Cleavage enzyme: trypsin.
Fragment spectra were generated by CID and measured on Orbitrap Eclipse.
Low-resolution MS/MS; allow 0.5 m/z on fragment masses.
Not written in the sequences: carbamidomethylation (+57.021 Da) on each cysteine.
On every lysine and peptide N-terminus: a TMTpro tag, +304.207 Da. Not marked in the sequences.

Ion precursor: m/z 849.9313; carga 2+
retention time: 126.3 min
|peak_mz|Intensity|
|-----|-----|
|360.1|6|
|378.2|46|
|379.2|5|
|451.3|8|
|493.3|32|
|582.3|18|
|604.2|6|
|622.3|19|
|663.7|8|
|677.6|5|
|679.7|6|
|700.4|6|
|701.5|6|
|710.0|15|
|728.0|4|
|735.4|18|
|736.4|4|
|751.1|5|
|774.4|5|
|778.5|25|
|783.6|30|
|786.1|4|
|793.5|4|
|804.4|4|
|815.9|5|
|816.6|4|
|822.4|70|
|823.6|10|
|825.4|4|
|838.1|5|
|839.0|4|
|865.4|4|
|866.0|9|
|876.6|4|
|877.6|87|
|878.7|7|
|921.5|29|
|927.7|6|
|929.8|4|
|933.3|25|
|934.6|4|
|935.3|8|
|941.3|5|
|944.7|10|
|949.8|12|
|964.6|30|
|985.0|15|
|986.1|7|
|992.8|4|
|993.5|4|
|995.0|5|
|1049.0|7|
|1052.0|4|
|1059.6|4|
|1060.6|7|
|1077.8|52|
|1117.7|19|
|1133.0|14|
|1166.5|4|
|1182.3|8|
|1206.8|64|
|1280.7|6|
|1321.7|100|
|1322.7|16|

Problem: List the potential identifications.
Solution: NYPVVSIEDPFD
Probability correct: 0.99

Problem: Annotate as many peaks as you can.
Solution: 378.2 (y(3)), 493.3 (y(4)), 622.3 (y(5)), 735.4 (y(6)), 822.4 (y(7)), 921.5 (y(8)), 1117.7 (y(10)), 1280.7 (y(11)), 582.3 (b(2)), 778.5 (b(4)), 877.6 (b(5)), 964.6 (b(6)), 1077.8 (b(7)), 1206.8 (b(8)), 1321.7 (b(9)), 360.1 (y(3)-H2O), 604.2 (y(5)-H2O), 804.4 (y(7)-H2O), 1060.6 (b(7)-NH3), 379.2 (y(3) isotope), 736.4 (y(6) isotope), 878.7 (b(5) isotope), 1322.7 (b(9) isotope)

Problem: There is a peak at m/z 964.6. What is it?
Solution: m/z 964.6 is labelled b(6), which refers to the first 6 residues (NYPVVS), charge 1+.

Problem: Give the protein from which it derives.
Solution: Gamma-enolase (Eno2, P17183), residues 286 to 297; the same sequence is also encoded elsewhere (other genes: 2).

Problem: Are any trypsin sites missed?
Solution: No.